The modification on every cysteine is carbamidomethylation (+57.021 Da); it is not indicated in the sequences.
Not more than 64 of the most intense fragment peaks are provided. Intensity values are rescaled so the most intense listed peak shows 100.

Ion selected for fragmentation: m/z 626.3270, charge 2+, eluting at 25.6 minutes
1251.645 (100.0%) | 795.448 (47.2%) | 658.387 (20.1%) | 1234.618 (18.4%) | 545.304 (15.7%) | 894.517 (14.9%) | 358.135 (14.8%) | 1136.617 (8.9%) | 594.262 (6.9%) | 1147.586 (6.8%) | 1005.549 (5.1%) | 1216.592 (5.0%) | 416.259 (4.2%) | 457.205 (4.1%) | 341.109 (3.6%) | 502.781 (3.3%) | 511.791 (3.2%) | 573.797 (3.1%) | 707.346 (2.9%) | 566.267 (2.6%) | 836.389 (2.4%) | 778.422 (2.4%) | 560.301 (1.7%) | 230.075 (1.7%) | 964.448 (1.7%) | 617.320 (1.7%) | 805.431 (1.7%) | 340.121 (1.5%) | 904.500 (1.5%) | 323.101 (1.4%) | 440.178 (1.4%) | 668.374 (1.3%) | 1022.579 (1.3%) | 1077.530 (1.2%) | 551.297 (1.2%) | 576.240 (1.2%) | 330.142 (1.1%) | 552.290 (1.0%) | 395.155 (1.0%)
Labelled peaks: 416.259 y3 +QLR, 545.304 y4 +E, 658.387 y5 +L, 795.448 y6 +H, 894.517 y7 +V, 1022.579 y8 +Q, 511.791 y8(2+), 1136.617 y9 +N, 230.075 b2 +DN, 358.135 b3 +Q, 457.205 b4 +V, 594.262 b5 +H, 707.346 b6 +L, 836.389 b7 +E, 964.448 b8 +Q, 1077.530 b9 +L, 778.422 y6-17, 1005.549 y8-17, 502.781 y8-18(2+), 560.301 y9-17(2+), 340.121 b3-18, 341.109 b3-17, 440.178 b4-17, 330.142 a3, 566.267 a5, 617.320 p-18(2+), 1251.645 p
Best candidate: DNQVHLEQLR
ID confidence: almost certain, 99%
PTMs: none | Precursor mass error: +2.2 ppm | Cleavages seen: 9 of 9 | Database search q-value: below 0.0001 | Species: Caulobacter vibrioides | Measured neutral mass: 1250.639 Da | Order taken from the database: none

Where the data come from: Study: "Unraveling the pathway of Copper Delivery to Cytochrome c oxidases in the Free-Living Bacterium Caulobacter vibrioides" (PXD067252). Organism of origin: Caulobacter vibrioides NA1000. Sample details: strain: NA1000; material: whole cells. Digested with trypsin. For these measurements the instrument was timsTOF Pro.